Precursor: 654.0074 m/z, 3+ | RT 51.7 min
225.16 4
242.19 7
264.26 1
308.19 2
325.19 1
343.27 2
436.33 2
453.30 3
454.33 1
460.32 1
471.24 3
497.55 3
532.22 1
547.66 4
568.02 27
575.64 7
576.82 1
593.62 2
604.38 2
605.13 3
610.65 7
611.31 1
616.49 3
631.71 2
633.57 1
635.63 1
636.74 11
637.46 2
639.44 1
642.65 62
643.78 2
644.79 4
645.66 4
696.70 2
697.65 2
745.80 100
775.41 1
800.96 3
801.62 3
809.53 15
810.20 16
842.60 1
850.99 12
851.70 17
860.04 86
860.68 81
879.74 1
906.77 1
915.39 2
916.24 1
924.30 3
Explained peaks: y5 at 605.13 | y13(2+) at 745.80 | y14(2+) at 809.53 | y15(2+) at 860.04 | y16(3+) at 616.49 | b2 at 242.19 | b4 at 471.24 | y15-H2O(2+) at 850.99 | y15-NH3(2+) at 851.70 | b2-NH3 at 225.16 | b4-H2O at 453.30 | b4-H2O isotope at 454.33
Top hit: IQTQPGWSSTLREGFPR
How sure: 0.99
PTMs: none | Molecular formula: C87H134N26O26 | Monoisotopic mass: 1958.9963 Da | Precursor mass error: +2.1 ppm | Matched intensity: 48% | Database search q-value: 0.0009 | Order not fixed by the main ion series: P5-R12, E13-R17

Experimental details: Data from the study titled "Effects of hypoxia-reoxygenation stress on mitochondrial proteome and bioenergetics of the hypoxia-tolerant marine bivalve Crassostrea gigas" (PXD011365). Sample from Magallana gigas. Recorded for this sample: material: gill mitochondria. The proteins had been digested by trypsin. Fragmentation type: CID. Fragment tolerance: 0.5 m/z.